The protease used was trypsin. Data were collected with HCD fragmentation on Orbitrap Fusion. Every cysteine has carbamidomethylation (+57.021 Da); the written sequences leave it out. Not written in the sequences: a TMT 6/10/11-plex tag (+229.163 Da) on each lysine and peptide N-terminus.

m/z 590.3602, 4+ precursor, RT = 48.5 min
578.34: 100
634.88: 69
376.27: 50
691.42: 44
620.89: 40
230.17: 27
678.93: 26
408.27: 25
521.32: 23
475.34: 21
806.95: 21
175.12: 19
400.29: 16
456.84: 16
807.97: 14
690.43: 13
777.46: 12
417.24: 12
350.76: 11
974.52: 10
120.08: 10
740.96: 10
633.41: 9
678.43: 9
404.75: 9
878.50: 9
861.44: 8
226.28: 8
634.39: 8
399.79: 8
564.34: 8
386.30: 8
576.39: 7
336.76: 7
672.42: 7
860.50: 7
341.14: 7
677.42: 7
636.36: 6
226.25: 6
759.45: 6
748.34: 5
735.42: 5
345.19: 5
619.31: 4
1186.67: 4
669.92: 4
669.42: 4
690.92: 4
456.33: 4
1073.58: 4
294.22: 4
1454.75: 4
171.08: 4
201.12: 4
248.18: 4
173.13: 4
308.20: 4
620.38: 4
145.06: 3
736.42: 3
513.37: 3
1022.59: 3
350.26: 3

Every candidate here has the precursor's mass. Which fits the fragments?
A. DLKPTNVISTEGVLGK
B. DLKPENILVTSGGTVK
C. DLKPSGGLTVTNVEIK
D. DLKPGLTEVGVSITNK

Final answer: B, DLKPENILVTSGGTVK. Compare the matched b and y ions: 5 for A, 15 for B, 4 for C and 4 for D.

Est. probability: 0.99
Peak annotations:
  578.34 b6++
  634.88 b7++
  376.27 y1
  691.42 b8++
  230.17 cleaved tag
  408.27 b3++
  521.32 b5++
  475.34 y2
  690.43 y5
  777.46 y6
  740.96 b9++
  633.41 y4
  878.50 y7
  634.39 y14+++
  576.39 y3
  672.42 y5-H2O
  860.50 y7-H2O
  341.14 internal PEN
  759.45 y6-H2O
  345.19 b1
  201.12 internal VT
  173.13 internal VT-CO
  308.20 y4-H2O++
  145.06 internal SG